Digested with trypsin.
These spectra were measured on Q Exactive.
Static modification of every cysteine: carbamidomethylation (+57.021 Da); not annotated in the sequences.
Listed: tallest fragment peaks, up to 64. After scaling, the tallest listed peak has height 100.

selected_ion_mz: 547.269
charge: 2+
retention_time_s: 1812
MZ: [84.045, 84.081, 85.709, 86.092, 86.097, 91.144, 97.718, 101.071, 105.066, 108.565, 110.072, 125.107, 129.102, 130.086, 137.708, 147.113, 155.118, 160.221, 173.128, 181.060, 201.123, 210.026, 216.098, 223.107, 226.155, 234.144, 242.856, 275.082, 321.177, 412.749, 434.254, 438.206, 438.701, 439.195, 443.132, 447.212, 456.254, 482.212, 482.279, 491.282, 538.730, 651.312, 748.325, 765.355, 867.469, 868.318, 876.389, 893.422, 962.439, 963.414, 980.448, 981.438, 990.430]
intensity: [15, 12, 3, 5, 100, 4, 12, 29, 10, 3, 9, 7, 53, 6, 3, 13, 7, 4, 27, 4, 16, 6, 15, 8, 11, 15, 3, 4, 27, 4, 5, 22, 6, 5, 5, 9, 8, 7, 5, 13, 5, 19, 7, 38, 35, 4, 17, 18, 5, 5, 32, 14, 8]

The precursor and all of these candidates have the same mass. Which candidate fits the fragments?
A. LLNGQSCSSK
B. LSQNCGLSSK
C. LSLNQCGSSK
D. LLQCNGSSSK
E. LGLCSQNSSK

Candidate B. The counts of b and y ions that match are 4 for A, 10 for B, 7 for C, 4 for D and 4 for E.

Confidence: 99%
Annotation:
m/z 84.045: imm. Q-17
m/z 84.081: imm. K-17
m/z 86.097: imm. L/I
m/z 101.071: imm. Q
m/z 129.102: y_1-18
m/z 130.086: y_1-17
m/z 147.113: y_1
m/z 173.128: a_2
m/z 201.123: b_2
m/z 216.098: SQ internal
m/z 234.144: y_2
m/z 275.082: NC internal
m/z 321.177: y_3
m/z 438.206: y_8-18^2
m/z 438.701: y_8-17^2
m/z 447.212: y_8^2
m/z 482.212: y_9-17^2
m/z 491.282: y_5
m/z 651.312: y_6
m/z 748.325: y_7-17
m/z 765.355: y_7
m/z 876.389: y_8-17
m/z 893.422: y_8
m/z 962.439: y_9-18
m/z 963.414: y_9-17
m/z 980.448: y_9